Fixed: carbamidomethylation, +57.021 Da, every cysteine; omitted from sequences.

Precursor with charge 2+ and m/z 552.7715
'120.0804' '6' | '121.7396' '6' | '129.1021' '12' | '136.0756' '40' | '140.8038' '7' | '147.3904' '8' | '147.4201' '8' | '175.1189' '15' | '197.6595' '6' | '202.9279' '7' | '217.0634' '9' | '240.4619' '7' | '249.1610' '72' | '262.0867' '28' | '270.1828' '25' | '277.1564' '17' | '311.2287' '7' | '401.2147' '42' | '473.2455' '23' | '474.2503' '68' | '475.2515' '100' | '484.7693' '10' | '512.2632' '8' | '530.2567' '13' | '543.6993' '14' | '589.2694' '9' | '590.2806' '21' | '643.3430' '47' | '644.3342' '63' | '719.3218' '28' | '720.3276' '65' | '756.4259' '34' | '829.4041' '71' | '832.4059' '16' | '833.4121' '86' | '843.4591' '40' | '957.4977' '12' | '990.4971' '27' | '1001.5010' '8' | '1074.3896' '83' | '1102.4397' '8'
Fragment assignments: 175.1189 = y1+ | 262.0867 = b2+ | 401.2147 = y3+ | 530.2567 = y4+ | 643.3430 = y5+ | 756.4259 = y6+ | 843.4591 = y7+ | 957.4977 = y8+
Plausible peptides:
- M(ox)NSLLEPER | firm
Mods: oxidation on M1 | Explained intensity: 20% | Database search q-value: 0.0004 | Order taken from the database: P7-E8

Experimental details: The study covers Spodoptera frugiperda and Trichoplusia ni. The sample: strain: High Five; material: cells; extract: tryptic peptides, high pH reversed-phase prefractionated; method: MaxQuant Andromeda peak list, HCD FTMS. Proteins were cut into peptides with trypsin. Multiply charged fragments may be listed at their singly charged m/z, since the data were charge-deconvoluted.